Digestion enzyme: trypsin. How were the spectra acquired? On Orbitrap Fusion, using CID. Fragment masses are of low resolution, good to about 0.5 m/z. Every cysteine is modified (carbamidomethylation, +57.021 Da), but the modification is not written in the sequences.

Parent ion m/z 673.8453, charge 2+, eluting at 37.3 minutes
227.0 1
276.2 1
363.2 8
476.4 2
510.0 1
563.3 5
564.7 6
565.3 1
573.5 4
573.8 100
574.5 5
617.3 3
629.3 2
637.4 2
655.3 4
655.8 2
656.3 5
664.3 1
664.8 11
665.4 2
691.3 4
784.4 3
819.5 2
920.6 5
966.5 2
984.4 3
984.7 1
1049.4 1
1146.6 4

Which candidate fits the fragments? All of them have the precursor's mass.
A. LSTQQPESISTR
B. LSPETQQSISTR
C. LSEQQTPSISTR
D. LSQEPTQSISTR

Answer: B
Tally of matched b and y ions: 10 for A, 14 for B, 9 for C and 12 for D.

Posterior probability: 99%
Interpreted peaks:
y10++ 573.8
prec-H2O++ 664.8
y3+ 363.2
y5+ 563.3
y8+ 920.6
b6+ 656.3
y6+ 691.3
y10+ 1146.6
b7+ 784.4
y11++ 617.3
b9+ 984.4
b9-H2O+ 966.5
y4+ 476.4
y7+ 819.5
y2+ 276.2